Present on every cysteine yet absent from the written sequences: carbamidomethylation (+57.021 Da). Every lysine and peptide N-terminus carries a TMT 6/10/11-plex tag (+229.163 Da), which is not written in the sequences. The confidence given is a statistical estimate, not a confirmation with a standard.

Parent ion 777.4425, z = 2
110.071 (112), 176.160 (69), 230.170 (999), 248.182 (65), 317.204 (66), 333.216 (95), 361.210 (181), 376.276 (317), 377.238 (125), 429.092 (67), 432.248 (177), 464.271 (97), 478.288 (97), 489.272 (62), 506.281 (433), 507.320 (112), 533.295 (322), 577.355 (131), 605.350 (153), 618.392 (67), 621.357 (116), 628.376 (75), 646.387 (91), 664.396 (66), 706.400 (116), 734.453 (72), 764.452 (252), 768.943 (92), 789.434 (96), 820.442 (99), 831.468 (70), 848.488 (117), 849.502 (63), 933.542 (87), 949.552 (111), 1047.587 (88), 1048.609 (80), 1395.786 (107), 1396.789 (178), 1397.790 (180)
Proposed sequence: FEVTNLNMK - 99%
PTMs: only the fixed ones | Chemical formula: C64[13C]8H118N14[15N]2O19S | Share of listed intensity explained: 58% | Cleavages seen: 8 of 8 | Species: Rattus norvegicus | Observed mass: 1552.870 Da | Residues the ladder does not order: none
Peak assignments:
110.071 112 none
176.160 69 none
230.170 999 whole tag
248.182 65 none
317.204 66 none
333.216 95 none
361.210 181 none
376.276 317 y1
377.238 125 b1
429.092 67 none
432.248 177 none
464.271 97 none
478.288 97 a2
489.272 62 none
506.281 433 b2
507.320 112 y2
533.295 322 none
577.355 131 a3
605.350 153 b3
618.392 67 none
621.357 116 y3
628.376 75 none
646.387 91 none
664.396 66 none
706.400 116 b4
734.453 72 y4
764.452 252 none
768.943 92 prec-NH3^2
789.434 96 none
820.442 99 b5
831.468 70 y5-NH3
848.488 117 y5
849.502 63 none
933.542 87 b6
949.552 111 y6
1047.587 88 b7
1048.609 80 y7
1395.786 107 none
1396.789 178 none
1397.790 180 none

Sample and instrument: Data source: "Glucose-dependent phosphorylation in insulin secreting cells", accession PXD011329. The specimen is from Rattus norvegicus. Experimental condition: strain: INS-1E; material: cell lysate; medium: Krebs-Ringer bicarbonate HEPES buffer; multiplexed conditions: high glucose 16.7 mM and low glucose 2.5 mM at 5, 30 and 60 min. Peptides were generated by digestion with trypsin. Measured on LTQ Orbitrap Elite.